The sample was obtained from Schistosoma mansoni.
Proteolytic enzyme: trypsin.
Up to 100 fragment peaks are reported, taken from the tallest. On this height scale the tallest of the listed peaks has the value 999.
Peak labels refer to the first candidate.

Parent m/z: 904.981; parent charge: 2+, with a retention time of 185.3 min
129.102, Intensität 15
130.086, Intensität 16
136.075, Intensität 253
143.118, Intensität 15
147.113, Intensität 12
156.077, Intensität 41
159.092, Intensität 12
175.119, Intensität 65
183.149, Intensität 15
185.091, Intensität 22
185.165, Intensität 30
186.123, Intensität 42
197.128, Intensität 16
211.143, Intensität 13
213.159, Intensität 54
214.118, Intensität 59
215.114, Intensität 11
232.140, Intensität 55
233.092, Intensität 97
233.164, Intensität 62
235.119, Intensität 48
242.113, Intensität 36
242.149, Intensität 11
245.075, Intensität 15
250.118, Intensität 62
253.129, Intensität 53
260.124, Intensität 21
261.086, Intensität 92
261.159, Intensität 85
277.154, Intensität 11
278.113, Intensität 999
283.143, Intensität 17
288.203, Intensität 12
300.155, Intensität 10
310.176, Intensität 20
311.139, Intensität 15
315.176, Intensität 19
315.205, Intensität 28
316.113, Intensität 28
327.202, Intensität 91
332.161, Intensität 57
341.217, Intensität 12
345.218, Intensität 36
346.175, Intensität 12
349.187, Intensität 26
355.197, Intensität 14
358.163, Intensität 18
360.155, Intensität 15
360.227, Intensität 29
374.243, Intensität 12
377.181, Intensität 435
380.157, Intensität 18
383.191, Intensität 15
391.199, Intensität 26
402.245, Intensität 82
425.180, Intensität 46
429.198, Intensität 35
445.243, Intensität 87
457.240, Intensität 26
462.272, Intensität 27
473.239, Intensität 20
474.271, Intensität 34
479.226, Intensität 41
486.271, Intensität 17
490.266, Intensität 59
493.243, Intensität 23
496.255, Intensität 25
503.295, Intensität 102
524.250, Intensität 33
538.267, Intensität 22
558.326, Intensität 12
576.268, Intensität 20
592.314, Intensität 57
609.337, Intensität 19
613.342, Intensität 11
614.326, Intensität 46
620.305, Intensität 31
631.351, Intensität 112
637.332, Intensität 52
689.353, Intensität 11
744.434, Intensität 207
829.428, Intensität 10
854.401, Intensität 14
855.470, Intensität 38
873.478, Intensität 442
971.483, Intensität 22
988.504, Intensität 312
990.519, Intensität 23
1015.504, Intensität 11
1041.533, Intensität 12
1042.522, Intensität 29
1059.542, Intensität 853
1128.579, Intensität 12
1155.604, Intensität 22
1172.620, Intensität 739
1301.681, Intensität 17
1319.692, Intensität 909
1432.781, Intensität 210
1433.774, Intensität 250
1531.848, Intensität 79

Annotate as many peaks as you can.
175.119 -> y1 +R; 232.140 -> y2 +G; 402.245 -> y4 +GL; 503.295 -> y5 +T; 631.351 -> y6 +Q; 744.434 -> y7 +I; 873.478 -> y8 +E; 988.504 -> y9 +D; 1059.542 -> y10 +A; 1172.620 -> y11 +I; 1319.692 -> y12 +F; 1432.781 -> y13 +L; 1531.848 -> y14 +V; 278.113 -> b2 +YN; 377.181 -> b3 +V; 490.266 -> b4 +L; 637.332 -> b5 +F; 215.114 -> y2-NH3; 486.271 -> y5-NH3; 613.342 -> y6-H2O; 614.326 -> y6-NH3; 855.470 -> y8-H2O; 971.483 -> y9-NH3; 1041.533 -> y10-H2O; 1042.522 -> y10-NH3; 1155.604 -> y11-NH3; 1301.681 -> y12-H2O; 261.086 -> b2-NH3; 360.155 -> b3-NH3; 473.239 -> b4-NH3; 620.305 -> b5-NH3; 250.118 -> a2; 349.187 -> a3; 462.272 -> a4; 609.337 -> a5; 185.165 -> int. VL-CO; 186.123 -> int. NV-CO; 213.159 -> int. VL; 214.118 -> int. NV; 233.164 -> int. LF-CO; 242.149 -> int. IQ; 245.075 -> int. DE; 261.159 -> int. LF; 300.155 -> int. IAD; 316.113 -> int. ADE; 327.202 -> int. NVL; 358.163 -> int. DEI; 360.227 -> int. VLF; 374.243 -> int. LFI; 429.198 -> int. IADE; 474.271 -> int. NVLF; 136.075 -> Imm-Y; 1433.774 -> y13 isotope

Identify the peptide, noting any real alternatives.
{"YNVLFIADEIQTGLGR": "99%"}

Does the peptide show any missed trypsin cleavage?
Missed cleavages: none.

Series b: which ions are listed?
b2, b3, b4 and b5.

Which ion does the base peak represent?
Identity of m/z 278.113: b2 - the first 2 residues (YN), charge 1+.

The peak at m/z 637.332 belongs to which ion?
m/z 637.332 is assigned as b5, that is, the first 5 residues (YNVLF), charge 1+.